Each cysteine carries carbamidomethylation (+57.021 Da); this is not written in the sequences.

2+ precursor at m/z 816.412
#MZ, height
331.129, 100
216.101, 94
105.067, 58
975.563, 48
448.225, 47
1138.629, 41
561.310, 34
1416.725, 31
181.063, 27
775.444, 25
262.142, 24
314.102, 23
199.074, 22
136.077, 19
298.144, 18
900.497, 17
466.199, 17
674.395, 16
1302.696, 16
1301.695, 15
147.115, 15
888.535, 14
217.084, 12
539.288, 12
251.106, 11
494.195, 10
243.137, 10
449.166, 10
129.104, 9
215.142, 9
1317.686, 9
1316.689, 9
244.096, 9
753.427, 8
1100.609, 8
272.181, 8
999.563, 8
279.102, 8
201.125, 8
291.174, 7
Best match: SQDYYSLTLLWDK
Confidence: firm, 99%
Mods: none; Molecular formula: C76H110N16O24; Calculated monoisotopic mass: 1630.7879 Da; Intensity explained: 75%; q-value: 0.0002; From protein: DnaD domain-containing protein (RAK27_17670, A0AAW9JXY4)
Explained peaks:
* 129.104 = y1-H2O
* 136.077 = Imm-Y
* 147.115 = y1
* 199.074 = b2-NH3
* 201.125 = internal SL
* 215.142 = internal LT
* 216.101 = b2
* 244.096 = internal QD
* 251.106 = internal YS
* 262.142 = y2
* 279.102 = internal DY
* 314.102 = b3-NH3
* 331.129 = b3
* 448.225 = y3
* 466.199 = a4
* 494.195 = b4
* 561.310 = y4
* 674.395 = y5
* 775.444 = y6
* 888.535 = y7
* 975.563 = y8
* 1138.629 = y9
* 1301.695 = y10
* 1302.696 = y10 M+1
* 1416.725 = y11

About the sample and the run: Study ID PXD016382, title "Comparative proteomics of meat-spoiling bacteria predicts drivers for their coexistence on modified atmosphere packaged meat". Recorded for this sample: material: bacterial cells; medium: meat simulation medium; time: exponential growth phase. The proteins had been digested by trypsin. Note that the data were acquired on Q Exactive HF-X with HCD fragmentation.